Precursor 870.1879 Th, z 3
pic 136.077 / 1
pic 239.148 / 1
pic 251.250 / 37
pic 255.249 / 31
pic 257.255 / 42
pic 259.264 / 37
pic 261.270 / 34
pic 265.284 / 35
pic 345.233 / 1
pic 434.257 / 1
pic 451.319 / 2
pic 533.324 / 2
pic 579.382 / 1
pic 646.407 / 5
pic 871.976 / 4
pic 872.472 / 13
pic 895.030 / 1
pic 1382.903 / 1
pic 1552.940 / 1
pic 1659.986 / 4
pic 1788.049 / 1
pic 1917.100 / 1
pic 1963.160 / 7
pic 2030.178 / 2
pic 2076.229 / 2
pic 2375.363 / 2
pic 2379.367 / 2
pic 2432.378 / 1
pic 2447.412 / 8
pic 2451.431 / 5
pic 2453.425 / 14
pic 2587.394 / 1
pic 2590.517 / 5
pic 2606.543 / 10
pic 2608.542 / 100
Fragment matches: 434.257 is b1, 451.319 is y1, 533.324 is b2, 579.382 is y2, 646.407 is b3, 895.030 is b11^2, 1552.940 is y8, 1659.986 is b10, 1917.100 is b12, 1963.160 is y12, 2030.178 is b13, 2076.229 is y13, 2608.542 is p
Peptide candidates:
  [+304.2071]-EVLPALEGNK[+304.2071]EQIQK[+304.2071], probability 90%
Monoisotopic mass: 2607.5417 Da | Share of listed intensity explained: 31% | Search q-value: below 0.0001 | Neutral mass: 2607.542 Da | Order taken from the database: P4-E7, G8-K10

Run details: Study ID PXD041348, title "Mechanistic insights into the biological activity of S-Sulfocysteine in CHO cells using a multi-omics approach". Taxonomy: Cricetulus griseus. Cleaved with trypsin. Mass spectrometer: timsTOF Pro.